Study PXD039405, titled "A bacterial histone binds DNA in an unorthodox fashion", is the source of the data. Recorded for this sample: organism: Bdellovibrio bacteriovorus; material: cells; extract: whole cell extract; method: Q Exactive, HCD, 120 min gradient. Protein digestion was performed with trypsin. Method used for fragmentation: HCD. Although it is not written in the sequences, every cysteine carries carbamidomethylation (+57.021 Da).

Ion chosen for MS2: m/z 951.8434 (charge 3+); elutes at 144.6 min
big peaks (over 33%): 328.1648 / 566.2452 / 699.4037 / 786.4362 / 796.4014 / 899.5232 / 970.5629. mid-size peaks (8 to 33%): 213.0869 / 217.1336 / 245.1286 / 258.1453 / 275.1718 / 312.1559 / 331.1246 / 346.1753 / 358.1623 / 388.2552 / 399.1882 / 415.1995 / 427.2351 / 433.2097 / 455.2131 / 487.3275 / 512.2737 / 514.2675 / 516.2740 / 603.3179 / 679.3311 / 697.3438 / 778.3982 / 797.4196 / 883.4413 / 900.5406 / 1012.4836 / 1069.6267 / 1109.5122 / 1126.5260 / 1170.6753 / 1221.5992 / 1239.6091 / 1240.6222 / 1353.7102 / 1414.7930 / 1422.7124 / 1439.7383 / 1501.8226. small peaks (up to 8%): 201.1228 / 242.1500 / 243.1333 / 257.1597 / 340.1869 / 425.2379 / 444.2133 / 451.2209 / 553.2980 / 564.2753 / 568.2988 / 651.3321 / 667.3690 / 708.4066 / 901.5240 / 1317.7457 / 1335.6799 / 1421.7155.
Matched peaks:
m/z 275.1718: y2
m/z 388.2552: y3
m/z 487.3275: y4
m/z 699.4037: y6
m/z 786.4362: y7
m/z 899.5232: y8
m/z 970.5629: y9
m/z 1069.6267: y10
m/z 1170.6753: y11
m/z 1317.7457: y12
m/z 1414.7930: y13
m/z 1501.8226: y14
m/z 340.1869: b3
m/z 697.3438: b6
m/z 796.4014: b7
m/z 883.4413: b8
m/z 1012.4836: b9
m/z 1126.5260: b10
m/z 1239.6091: b11
m/z 1439.7383: b13
m/z 257.1597: y2-H2O
m/z 258.1453: y2-NH3
m/z 451.2209: b4-H2O
m/z 566.2452: b5-H2O
m/z 679.3311: b6-H2O
m/z 778.3982: b7-H2O
m/z 1221.5992: b11-H2O
m/z 1335.6799: b12-NH3
m/z 1421.7155: b13-H2O
m/z 1422.7124: b13-NH3
m/z 201.1228: internal-IS
m/z 213.0869: internal-PD
m/z 217.1336: internal-PF-CO
m/z 242.1500: internal-IQ
m/z 243.1333: internal-LE
m/z 245.1286: internal-PF
m/z 312.1559: internal-PDV
m/z 328.1648: internal-PFT-H2O
m/z 331.1246: internal-SEN
m/z 346.1753: internal-PFT
m/z 358.1623: internal-LED
m/z 399.1882: internal-SPDV
m/z 425.2379: internal-PDVI
m/z 433.2097: internal-SPFT
m/z 455.2131: internal-PLED
m/z 553.2980: internal-PDVIQ
m/z 568.2988: internal-PLEDI
m/z 667.3690: internal-PLEDIV
m/z 1240.6222: b11 13C
Best candidate: EPLEDIVSENLISPFTVALSPDVIQK
Confidence: very strong
Modified residues: none
Error: +0.9 ppm
Explained intensity: 86%
Backbone bonds with an ion: 19 of 25
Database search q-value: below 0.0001